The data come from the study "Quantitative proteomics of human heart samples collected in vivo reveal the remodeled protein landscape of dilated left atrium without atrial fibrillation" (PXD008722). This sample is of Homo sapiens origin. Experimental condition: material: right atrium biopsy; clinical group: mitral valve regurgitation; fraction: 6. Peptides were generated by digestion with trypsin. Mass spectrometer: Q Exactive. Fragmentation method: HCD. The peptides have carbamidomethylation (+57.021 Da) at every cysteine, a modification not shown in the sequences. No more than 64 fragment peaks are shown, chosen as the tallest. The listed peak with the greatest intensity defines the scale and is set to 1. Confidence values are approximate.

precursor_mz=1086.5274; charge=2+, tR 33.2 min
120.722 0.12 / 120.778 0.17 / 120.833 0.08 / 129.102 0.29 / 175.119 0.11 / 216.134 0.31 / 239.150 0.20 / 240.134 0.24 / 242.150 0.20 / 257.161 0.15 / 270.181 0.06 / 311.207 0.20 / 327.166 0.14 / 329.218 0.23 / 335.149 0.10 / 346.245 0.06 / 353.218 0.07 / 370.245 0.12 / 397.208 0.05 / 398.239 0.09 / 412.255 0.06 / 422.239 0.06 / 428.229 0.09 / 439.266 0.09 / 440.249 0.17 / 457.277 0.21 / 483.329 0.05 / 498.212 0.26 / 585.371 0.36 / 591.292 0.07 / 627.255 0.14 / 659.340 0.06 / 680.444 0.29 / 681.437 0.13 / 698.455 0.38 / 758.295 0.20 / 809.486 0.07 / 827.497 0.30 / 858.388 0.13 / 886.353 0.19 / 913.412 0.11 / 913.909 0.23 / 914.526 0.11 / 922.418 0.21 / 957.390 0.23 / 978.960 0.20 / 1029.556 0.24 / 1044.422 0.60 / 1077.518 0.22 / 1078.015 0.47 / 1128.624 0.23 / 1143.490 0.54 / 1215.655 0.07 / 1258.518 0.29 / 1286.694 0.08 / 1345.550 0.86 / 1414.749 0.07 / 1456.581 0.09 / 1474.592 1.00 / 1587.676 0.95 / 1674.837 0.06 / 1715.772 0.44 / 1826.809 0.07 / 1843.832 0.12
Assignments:
- y1 +R, 175.119
- y2 +C, 335.149
- y3 +Y, 498.212
- y4 +E, 627.255
- y5 +M, 758.295
- y6 +Q, 886.353
- y7 +A, 957.390
- y8 +S, 1044.422
- y9 +V, 1143.490
- y10 +D, 1258.518
- y11 +S, 1345.550
- y12 +E, 1474.592
- y13 +L, 1587.676
- y14 +K, 1715.772
- y14++, 858.388
- y15 +Q, 1843.832
- y15++, 922.418
- y16++ +I, 978.960
- b2 +SK, 216.134
- b3 +I, 329.218
- b4 +Q, 457.277
- b5 +K, 585.371
- b6 +L, 698.455
- b7 +E, 827.497
- b8 +S, 914.526
- b9 +D, 1029.556
- b10 +V, 1128.624
- b11 +S, 1215.655
- b12 +A, 1286.694
- b13 +Q, 1414.749
- b15 +ME, 1674.837
- y12-H2O, 1456.581
- y15-NH3, 1826.809
- y15-H2O++, 913.412
- y15-NH3++, 913.909
- b3-H2O, 311.207
- b4-H2O, 439.266
- b4-NH3, 440.249
- b6-H2O, 680.444
- b7-H2O, 809.486
- p-H2O++, 1077.518
- p-NH3++, 1078.015
- internal-IQ, 242.150
- internal-QK, 257.161
- internal-KIQ, 370.245
- internal-IQKL, 483.329
Likeliest peptide: SKIQKLESDVSAQMEYCR
Estimated probability: 0.99
Mods: only the fixed ones
Precursor mass error: +2.4 ppm
Bond coverage: 16 of 17
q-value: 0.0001
Precursor neutral mass: 2171.040 Da